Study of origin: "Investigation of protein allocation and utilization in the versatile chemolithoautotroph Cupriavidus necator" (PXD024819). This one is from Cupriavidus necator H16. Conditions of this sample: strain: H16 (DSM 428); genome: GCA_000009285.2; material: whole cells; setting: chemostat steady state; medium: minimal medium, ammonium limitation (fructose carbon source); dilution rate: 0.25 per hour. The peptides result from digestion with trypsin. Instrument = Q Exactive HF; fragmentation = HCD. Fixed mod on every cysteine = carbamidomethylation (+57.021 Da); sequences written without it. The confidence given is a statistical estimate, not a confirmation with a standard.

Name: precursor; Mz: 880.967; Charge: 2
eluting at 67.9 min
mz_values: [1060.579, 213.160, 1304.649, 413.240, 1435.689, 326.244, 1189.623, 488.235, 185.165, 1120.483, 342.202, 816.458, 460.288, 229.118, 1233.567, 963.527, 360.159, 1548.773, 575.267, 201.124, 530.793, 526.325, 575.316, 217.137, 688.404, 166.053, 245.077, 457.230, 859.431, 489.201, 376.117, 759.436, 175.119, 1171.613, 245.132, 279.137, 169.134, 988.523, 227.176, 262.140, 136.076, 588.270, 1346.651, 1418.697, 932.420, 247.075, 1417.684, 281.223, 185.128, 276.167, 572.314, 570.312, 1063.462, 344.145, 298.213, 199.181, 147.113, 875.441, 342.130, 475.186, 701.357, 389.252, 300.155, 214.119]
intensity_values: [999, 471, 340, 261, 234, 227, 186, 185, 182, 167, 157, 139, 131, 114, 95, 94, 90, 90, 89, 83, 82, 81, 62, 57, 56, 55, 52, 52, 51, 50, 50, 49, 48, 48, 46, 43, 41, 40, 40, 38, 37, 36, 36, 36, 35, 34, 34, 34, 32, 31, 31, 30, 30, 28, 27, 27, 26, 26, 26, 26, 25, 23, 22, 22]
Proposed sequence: VLLMDEPFGALDALTR, 99%
Mods: none
Elemental formula: C79H129N19O24S
Monoisotopic mass: 1759.9179 Da
Intensity explained: 68%
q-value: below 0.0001
From protein: ABC transporter ATP-binding protein (H16_A0357, Q0KER3)
Position in protein: 159-174
Taxon: Cupriavidus necator
Neutral mass: 1759.919 Da
Stretches of unproven order: V1-L2
Matched peaks: 175.119: y1, 276.167: y2, 389.252: y3, 460.288: y4, 575.316: y5, 688.404: y6, 759.436: y7, 816.458: y8, 963.527: y9, 1060.579: y10, 530.793: y10(2+), 1189.623: y11, 1304.649: y12, 1435.689: y13, 1548.773: y14, 213.160: b2, 326.244: b3, 572.314: b5, 701.357: b6, 1171.613: y11-H2O, 1417.684: y13-H2O, 185.165: a2, 185.128: int(AL), 199.181: int(LL-CO), 217.137: int(LM-CO), 227.176: int(LL), 245.077: int(DE), 245.132: int(LM), 247.075: int(MD), 300.155: int(ALD), 342.130: int(DEP), 360.159: int(LMD), 376.117: int(MDE), 489.201: int(LMDE), 1418.697: y13-H2O M+1
Probable second peptide in the scan: DIIAILGMDELSPEDK, charge 2, m/z 879.94; its peaks: 147.113: y1, 229.118: b2, 262.140: y2, 342.202: b3, 413.240: b4, 488.235: y4, 526.325: b5, 575.267: y5, 932.420: y8, 1063.462: y9, 1120.483: y10, 1233.567: y11, 1346.651: y12